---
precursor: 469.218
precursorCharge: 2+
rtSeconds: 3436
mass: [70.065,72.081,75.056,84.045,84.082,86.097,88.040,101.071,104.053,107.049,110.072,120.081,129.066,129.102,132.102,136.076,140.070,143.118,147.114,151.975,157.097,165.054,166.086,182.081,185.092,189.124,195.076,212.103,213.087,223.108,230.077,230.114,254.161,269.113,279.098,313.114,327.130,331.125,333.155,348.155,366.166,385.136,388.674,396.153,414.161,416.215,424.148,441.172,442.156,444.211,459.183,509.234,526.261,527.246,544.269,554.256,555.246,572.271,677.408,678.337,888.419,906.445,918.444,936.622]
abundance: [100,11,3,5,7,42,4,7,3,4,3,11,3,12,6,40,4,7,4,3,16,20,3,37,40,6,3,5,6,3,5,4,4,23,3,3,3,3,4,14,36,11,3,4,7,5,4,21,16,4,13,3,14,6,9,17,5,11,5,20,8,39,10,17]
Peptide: QTDGGIPSY
Reliability: confident, 99%
Modifications: none
Chemical formula: C40H60N10O16
Intensity explained: 64%
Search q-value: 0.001
Organism: Homo sapiens
Explained peaks:
182.081,y1
269.113,y2
366.166,y3
230.114,b2
459.183,b5
572.271,b6
348.155,y3-H2O
212.103,b2-H2O
213.087,b2-NH3
327.130,b3-H2O
385.136,b4-NH3
441.172,b5-H2O
442.156,b5-NH3
554.256,b6-H2O
555.246,b6-NH3
101.071,a1
544.269,a6
157.097,PS-CO internal
185.092,PS internal
230.077,DGG internal
331.125,TDGG internal
70.065,immonium P
84.045,immonium Q-NH3
86.097,immonium L/I
88.040,immonium D
136.076,immonium Y

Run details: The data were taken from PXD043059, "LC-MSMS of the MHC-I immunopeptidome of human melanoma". The sample comes from Homo sapiens. Experimental condition: extract: MHC class I immunoprecipitated peptides. The spectra come from peptides that were not subjected to protease digestion. Recorded on orbitrap.